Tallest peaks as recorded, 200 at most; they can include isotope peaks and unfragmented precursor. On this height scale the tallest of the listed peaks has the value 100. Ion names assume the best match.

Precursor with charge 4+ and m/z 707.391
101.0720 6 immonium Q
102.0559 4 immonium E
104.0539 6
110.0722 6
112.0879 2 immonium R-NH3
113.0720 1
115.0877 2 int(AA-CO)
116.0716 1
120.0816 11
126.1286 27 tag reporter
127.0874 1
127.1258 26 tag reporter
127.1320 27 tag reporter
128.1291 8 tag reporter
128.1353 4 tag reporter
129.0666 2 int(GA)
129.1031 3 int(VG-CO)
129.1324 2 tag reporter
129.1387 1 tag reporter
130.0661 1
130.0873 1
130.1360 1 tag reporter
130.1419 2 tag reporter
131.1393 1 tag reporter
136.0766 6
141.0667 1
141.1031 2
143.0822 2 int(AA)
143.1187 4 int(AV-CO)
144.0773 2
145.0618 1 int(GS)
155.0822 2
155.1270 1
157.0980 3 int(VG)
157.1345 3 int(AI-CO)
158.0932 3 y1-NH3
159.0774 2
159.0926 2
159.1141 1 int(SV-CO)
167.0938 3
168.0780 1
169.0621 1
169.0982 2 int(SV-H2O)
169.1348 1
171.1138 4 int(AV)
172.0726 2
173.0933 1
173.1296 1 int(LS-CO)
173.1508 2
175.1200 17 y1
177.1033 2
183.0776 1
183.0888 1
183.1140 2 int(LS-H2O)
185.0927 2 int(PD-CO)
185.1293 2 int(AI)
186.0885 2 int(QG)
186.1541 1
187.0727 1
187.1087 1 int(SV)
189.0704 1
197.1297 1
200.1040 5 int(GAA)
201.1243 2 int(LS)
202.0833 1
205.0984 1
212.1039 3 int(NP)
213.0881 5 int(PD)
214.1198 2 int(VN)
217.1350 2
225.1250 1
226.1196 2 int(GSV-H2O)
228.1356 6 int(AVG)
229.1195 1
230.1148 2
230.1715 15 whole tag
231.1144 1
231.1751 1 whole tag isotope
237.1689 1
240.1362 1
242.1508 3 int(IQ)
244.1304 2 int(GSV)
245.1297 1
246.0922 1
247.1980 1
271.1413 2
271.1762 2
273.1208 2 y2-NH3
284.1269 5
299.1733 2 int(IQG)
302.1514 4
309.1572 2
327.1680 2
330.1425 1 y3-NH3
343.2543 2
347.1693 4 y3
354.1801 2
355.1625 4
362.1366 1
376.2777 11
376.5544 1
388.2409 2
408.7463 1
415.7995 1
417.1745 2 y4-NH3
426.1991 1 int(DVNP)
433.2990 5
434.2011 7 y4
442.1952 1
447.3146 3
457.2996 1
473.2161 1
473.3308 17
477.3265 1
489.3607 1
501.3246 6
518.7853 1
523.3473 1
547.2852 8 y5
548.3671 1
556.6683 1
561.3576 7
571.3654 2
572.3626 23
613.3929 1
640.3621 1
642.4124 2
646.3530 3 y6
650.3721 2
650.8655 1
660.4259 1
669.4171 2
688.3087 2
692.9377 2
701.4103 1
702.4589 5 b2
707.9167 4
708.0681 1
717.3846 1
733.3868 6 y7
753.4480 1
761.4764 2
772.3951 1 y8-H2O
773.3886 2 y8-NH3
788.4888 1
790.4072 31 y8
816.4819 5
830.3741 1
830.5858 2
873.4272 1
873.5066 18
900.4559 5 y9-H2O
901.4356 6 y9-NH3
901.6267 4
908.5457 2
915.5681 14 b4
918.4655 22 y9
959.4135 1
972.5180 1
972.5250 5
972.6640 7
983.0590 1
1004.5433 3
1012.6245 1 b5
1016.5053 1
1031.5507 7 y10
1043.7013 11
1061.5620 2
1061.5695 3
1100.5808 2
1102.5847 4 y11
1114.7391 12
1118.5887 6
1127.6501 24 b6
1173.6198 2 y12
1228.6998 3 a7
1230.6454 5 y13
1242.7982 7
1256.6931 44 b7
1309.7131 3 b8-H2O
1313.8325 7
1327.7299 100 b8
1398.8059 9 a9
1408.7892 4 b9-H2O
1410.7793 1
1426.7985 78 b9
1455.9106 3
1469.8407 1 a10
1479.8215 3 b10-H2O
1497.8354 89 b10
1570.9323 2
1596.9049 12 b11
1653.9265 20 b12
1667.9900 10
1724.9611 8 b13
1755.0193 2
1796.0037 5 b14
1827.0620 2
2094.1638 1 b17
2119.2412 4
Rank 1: [+229.1629]-K[+229.1629]DVNPDEAVAVGAAIQGSVLSGDR, near certain, 99%
Calculated mass: 2825.5289 Da | Bonds covered: 20 of 23 | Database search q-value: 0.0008 | Protein: Chaperone protein DnaK (dnaK, Q0K757) | Residues: 364-387 | Measured neutral mass: 2825.535 Da | Residues whose order the peaks leave open: K1-D2, V3-N4, G22-D23

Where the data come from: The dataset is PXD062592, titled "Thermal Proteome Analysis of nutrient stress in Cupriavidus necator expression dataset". Organism: Cupriavidus necator H16. Recorded for this sample: strain: H16; material: cells. Digested with trypsin. Measurements were performed with Q Exactive as the instrument. Note that fragments of known charge are reported as if singly charged.